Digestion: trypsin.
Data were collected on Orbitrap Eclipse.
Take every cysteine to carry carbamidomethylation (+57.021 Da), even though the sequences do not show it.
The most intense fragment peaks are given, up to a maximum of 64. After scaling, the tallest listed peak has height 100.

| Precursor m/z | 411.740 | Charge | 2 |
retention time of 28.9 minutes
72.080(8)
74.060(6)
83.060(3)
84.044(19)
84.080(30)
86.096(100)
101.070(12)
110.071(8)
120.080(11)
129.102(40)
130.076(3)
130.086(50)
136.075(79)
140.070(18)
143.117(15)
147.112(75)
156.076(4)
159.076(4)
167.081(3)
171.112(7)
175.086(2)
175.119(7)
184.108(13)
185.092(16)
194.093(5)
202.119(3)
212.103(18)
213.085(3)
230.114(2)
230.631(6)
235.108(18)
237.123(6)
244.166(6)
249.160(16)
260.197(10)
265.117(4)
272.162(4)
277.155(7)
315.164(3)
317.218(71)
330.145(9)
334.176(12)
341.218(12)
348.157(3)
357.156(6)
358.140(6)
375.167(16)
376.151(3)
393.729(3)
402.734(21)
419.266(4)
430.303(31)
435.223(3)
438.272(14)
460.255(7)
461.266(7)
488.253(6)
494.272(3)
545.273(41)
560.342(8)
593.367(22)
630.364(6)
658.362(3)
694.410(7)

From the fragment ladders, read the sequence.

Converting the precursor at m/z 411.740 (2+) to neutral mass gives 821.465 Da.

y series read C-terminus first; origin at water plus a proton (19.018):
y1 147.112: +128.094 = K
y2 260.197: +113.085 = L/I
y3 317.218: +57.021 = G
y4 430.303: +113.085 = L/I
y5 593.367: +163.064 = Y
y6 694.410: +101.043 = T
What remains between the final y ion and the whole peptide (MH+)? 128.06 = Q

The peptide that matches is QTYIGIK, with a calculated mass of 821.465 Da. Telling L from I takes more than these masses.

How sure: secure, 99%
Peak annotations: 86.096 -> imm. L/I, 136.075 -> imm. Y, 147.112 -> y1, 317.218 -> y3, 130.086 -> y1-NH3, 545.273 -> b5-H2O, 129.102 -> y1-H2O, 430.303 -> y4, 84.080 -> imm. K-NH3, 593.367 -> y5, 402.734 -> prec-H2O^2+, 84.044 -> imm. Q-NH3, 212.103 -> b2-H2O, 249.160 -> int. YI-CO, 375.167 -> b3-H2O, 143.117 -> int. IG-CO, 101.070 -> a1, 334.176 -> int. YIG, 260.197 -> y2, 277.155 -> int. YI, 694.410 -> y6, 171.112 -> int. IG, 237.123 -> int. TY-CO, 74.060 -> imm. T, 488.253 -> b4-H2O, 265.117 -> int. TY, 658.362 -> b6-H2O, 202.119 -> a2, 435.223 -> int. TYIG, 213.085 -> b2-NH3, 376.151 -> b3-NH3, 230.114 -> b2